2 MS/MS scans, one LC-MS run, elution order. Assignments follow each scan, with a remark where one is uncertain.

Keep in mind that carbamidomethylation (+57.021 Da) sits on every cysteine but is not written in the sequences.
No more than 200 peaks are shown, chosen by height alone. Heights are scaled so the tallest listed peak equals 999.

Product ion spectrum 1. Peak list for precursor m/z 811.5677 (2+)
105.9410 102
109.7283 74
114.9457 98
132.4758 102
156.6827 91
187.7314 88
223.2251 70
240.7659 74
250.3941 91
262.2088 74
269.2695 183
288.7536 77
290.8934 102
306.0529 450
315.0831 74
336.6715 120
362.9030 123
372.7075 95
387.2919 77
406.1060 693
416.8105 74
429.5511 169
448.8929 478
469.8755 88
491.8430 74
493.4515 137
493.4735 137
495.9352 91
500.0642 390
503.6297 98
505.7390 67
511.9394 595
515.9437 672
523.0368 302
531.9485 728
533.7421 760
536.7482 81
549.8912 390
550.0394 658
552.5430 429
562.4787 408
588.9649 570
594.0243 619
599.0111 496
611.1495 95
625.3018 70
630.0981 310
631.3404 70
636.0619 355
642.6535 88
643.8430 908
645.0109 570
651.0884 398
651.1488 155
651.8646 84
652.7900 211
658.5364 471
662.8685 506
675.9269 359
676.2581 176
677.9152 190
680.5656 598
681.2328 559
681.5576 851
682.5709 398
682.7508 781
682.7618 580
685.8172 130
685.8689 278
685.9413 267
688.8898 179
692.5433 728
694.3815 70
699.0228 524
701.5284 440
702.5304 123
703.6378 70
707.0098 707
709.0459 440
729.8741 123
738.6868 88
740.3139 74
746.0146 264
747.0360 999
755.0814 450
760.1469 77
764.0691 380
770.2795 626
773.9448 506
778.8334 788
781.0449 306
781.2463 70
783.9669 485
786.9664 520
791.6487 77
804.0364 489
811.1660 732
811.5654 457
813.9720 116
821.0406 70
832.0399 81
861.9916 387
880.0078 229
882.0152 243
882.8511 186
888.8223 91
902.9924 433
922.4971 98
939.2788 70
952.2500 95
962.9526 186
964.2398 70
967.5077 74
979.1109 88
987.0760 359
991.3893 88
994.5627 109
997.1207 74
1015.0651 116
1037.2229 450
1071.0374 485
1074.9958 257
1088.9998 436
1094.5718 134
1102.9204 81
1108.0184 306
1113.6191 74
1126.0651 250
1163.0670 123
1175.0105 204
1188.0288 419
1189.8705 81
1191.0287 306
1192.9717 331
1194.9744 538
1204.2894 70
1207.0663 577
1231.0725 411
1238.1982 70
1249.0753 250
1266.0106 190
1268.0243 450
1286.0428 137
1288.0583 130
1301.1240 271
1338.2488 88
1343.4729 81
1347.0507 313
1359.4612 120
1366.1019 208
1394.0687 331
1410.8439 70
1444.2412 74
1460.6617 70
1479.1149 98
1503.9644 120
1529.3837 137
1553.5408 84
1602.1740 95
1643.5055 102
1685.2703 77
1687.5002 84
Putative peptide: unknown

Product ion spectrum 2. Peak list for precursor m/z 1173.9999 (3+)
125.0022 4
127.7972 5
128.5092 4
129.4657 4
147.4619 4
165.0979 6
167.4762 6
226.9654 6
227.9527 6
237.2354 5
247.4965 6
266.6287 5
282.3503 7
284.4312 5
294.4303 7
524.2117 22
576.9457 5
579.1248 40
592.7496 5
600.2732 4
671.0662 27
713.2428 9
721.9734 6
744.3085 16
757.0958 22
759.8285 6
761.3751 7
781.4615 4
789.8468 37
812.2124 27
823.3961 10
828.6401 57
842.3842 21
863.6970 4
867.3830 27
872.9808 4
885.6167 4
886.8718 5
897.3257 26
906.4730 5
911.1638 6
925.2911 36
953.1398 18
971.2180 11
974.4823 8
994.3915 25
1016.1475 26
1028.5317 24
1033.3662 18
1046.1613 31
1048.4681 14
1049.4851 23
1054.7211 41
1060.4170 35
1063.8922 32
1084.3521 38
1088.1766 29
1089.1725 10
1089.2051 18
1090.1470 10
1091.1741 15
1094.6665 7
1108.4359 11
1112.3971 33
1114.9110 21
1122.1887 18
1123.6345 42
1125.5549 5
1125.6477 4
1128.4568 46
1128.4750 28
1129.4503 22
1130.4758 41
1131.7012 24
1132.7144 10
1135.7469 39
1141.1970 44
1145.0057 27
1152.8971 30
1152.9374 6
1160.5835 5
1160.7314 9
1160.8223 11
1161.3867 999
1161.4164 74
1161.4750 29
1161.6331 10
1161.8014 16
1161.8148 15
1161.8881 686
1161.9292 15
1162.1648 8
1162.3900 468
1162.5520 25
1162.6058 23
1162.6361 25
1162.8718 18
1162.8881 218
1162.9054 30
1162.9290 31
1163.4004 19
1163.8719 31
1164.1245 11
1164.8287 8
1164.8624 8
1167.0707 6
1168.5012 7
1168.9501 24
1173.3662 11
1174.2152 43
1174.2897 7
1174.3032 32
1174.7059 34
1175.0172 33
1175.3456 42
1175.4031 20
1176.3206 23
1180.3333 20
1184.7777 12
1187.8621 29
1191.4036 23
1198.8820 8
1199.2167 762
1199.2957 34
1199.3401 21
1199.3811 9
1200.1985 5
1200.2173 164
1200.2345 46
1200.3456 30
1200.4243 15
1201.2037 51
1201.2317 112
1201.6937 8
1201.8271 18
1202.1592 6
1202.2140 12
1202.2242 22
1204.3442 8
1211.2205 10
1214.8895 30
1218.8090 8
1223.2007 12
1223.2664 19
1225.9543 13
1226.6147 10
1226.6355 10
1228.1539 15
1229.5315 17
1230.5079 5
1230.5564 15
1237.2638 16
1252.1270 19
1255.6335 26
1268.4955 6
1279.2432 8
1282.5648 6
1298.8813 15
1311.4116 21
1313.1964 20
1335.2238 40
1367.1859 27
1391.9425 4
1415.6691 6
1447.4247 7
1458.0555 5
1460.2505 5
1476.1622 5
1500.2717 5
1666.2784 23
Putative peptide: unknown

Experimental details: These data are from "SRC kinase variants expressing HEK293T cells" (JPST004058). organism=Homo sapiens. Recorded for this sample: strain: HEK293T; material: cell lysate; extract: TiO2 phosphopeptide enrichment. Digestion was done with trypsin.